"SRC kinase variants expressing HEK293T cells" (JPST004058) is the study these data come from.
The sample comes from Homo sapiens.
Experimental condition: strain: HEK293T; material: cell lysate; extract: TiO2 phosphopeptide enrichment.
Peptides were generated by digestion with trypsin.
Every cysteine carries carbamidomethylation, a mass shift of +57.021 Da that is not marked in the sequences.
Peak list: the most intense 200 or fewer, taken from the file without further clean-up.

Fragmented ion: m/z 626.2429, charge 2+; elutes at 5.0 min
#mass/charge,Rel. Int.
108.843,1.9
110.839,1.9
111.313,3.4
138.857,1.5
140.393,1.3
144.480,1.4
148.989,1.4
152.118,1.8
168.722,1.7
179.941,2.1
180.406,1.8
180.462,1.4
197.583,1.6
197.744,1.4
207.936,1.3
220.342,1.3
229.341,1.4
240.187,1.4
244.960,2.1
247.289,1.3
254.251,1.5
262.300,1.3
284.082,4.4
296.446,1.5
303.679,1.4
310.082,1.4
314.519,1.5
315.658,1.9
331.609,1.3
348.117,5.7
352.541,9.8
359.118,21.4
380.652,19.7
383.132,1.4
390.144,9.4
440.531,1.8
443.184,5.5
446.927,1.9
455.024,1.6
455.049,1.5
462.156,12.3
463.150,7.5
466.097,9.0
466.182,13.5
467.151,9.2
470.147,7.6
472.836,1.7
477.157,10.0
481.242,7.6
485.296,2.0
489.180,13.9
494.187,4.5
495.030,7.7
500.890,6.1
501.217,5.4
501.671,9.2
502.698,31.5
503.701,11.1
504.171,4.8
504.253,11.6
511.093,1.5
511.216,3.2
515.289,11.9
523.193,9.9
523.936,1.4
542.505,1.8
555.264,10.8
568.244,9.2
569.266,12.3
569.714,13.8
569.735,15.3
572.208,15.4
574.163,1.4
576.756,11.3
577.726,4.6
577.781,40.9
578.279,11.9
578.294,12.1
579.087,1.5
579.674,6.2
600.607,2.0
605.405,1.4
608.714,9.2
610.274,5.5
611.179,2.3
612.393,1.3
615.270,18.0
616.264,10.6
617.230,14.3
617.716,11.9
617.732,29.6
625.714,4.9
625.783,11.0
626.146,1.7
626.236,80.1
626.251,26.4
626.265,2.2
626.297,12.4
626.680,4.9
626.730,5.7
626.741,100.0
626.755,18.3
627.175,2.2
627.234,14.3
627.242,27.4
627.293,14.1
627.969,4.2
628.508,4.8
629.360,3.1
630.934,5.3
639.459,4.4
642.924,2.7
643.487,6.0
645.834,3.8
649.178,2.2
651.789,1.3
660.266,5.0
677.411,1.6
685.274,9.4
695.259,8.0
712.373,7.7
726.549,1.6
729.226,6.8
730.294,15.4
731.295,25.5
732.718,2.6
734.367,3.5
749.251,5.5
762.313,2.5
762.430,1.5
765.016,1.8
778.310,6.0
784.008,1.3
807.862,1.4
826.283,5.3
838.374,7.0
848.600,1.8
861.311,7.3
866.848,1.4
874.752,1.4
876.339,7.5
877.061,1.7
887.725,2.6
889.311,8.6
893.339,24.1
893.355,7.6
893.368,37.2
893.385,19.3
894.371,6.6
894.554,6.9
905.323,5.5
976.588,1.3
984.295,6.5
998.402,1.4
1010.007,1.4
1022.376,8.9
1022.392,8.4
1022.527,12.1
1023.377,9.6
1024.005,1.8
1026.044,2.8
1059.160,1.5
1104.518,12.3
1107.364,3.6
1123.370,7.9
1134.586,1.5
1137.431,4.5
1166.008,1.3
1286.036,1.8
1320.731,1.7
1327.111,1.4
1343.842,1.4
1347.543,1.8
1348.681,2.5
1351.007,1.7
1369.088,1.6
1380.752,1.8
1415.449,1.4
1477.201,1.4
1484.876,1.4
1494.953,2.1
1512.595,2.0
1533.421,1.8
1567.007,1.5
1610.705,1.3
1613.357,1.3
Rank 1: GGDEYDNHCGK (0.99)
Mods: only the fixed ones; Molecular formula: C49H70N16O21S; Monoisotopic mass: 1250.4622 Da; Precursor error: +7.2 ppm; Intensity explained: 18%; Backbone bonds with an ion: 6 of 10; Neutral mass: 1250.471 Da; Residues whose order the peaks leave open: H8-K11
Ion assignments:
  626.236 precursor 2+
  502.698 y8-H2O 2+
  617.732 precursor-NH3 2+
  359.118 b4
  615.270 y5
  730.294 y6
  617.230 precursor-H2O 2+
  1022.392 y8
  893.355 y7
  876.339 y7-NH3
  501.217 y4
  504.171 b5-H2O
  1137.431 y9